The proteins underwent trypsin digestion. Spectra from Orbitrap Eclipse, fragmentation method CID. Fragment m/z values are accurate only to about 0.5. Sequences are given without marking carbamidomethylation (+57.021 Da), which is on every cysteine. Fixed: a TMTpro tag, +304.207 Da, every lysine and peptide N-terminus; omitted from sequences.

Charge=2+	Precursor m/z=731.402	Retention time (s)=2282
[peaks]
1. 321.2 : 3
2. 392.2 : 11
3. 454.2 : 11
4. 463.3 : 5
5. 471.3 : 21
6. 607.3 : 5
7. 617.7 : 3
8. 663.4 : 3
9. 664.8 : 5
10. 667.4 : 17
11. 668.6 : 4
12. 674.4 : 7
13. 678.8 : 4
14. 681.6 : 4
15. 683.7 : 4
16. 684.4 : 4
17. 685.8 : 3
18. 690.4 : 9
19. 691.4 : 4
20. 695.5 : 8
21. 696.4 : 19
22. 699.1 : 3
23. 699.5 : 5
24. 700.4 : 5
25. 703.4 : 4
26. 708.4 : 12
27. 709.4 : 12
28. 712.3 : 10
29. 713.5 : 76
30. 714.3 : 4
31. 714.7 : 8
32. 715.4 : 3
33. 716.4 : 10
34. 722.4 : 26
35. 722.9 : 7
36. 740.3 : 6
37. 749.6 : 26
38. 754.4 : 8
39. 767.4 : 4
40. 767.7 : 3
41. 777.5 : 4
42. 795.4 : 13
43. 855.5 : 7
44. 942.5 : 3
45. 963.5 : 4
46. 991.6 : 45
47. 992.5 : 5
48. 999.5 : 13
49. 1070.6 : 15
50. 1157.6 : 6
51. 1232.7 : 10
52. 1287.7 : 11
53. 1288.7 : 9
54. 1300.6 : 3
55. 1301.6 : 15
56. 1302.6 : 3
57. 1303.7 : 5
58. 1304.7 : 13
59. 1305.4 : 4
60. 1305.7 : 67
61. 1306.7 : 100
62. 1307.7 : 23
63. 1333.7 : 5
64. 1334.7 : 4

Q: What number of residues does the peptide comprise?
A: 12 amino acid residues.

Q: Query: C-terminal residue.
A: That is arginine (R).

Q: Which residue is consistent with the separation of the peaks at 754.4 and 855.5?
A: Difference 101.1, in line with threonine (T) (residue mass 101.0).

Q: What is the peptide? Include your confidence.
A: SAGSTSPVPAQR
Estimated probability: 0.99

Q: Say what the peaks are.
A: [(392.2, "b1"), (454.2, "y4-NH3"), (463.3, "b2"), (471.3, "y4"), (607.3, "b4"), (667.4, "y6"), (668.6, "y6 isotope"), (690.4, "b5-H2O"), (708.4, "b5"), (722.4, "precursor-H2O(2+)"), (754.4, "y7"), (767.4, "a6"), (777.5, "b6-H2O"), (795.4, "b6"), (855.5, "y8"), (942.5, "y9"), (963.5, "a8"), (991.6, "b8"), (992.5, "b8 isotope"), (999.5, "y10"), (1070.6, "y11"), (1287.7, "b11"), (1288.7, "b11 isotope")]

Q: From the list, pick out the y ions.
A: y4, y6, y7, y8, y9, y10 and y11.